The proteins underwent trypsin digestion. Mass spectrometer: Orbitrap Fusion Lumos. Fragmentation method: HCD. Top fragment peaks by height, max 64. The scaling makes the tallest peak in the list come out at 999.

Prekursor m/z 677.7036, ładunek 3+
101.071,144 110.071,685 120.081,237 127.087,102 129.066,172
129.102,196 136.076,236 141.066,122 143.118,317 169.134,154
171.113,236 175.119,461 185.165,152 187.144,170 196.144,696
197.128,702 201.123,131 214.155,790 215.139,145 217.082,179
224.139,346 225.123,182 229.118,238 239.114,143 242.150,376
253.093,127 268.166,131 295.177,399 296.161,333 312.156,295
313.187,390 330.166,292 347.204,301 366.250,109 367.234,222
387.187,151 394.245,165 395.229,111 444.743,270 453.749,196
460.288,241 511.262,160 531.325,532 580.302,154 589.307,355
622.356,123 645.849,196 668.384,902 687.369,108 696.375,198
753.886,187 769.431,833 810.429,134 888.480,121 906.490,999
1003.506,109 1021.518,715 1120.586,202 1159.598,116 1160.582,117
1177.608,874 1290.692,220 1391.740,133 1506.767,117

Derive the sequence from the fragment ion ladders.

Converting the precursor at m/z 677.7036 (3+) to neutral mass gives 2030.089 Da.

The y series is read from the C-terminus and starts from water plus a proton (19.018):
y1 175.119: +156.101 = R
y3 347.204: +172.085 = possibly A + T
y4 460.288: +113.084 = L/I
y5 531.325: +71.037 = A
y6 668.384: +137.059 = H
y7 769.431: +101.047 = T
y8 906.490: +137.059 = H
y9 1021.518: +115.028 = D
y10 1120.586: +99.068 = V
y11 1177.608: +57.022 = G
y12 1290.692: +113.084 = L/I
y13 1391.740: +101.048 = T
y14 1506.767: +115.027 = D
Mass difference, last y ion to MH+: 524.33 = a gap that this step does not resolve

The b-ion series, read from the N-terminus, with a start of 1.007 (one proton):
b2 242.150: +241.143 = possibly L/I + Q
b3 313.187: +71.037 = A

Joining the ladders at b 313.187 and y 1506.767: 212.15 = possibly L/I + V

From these steps alone: <241.143>A<212.15>DTLGVDHTHAL<172.085>R. Mass does not tell L from I, so L stands for either.

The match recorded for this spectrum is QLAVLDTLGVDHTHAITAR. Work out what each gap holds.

- QL: calculated 241.143, observed 241.143
- VL: calculated 212.152, observed 212.15
- TA: calculated 172.085, observed 172.085
Whole peptide: calculated 2030.091 Da, measured 2030.089.

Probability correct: 99%
Assignments: y_1+ 175.119; y_3+ 347.204; y_4+ 460.288; y_5+ 531.325; y_6+ 668.384; y_7+ 769.431; y_8+ 906.490; y_8++ 453.749; y_9+ 1021.518; y_9++ 511.262; y_10+ 1120.586; y_11+ 1177.608; y_11++ 589.307; y_12+ 1290.692; y_12++ 645.849; y_13+ 1391.740; y_13++ 696.375; y_14+ 1506.767; y_14++ 753.886; y_15++ 810.429; b_2+ 242.150; b_3+ 313.187; y_8-H2O+ 888.480; y_8-H2O++ 444.743; y_9-H2O+ 1003.506; y_11-H2O+ 1159.598; y_11-NH3+ 1160.582; y_11-H2O++ 580.302; y_13-H2O++ 687.369; b_2-H2O+ 224.139; b_2-NH3+ 225.123; b_3-H2O+ 295.177; b_3-NH3+ 296.161; b_4-H2O+ 394.245; b_4-NH3+ 395.229; b_6-H2O+ 622.356; a_1+ 101.071; a_2+ 214.155; int. AV-CO 143.118; int. AV 171.113; int. TL-CO 187.144; int. TL-H2O 197.128; int. LD-CO 201.123; int. TL 215.139; int. DT 217.082; int. LD 229.118; int. HT 239.114; int. DH 253.093; int. LDT-H2O 312.156; int. LDT 330.166; int. DTLG 387.187; Imm-H 110.071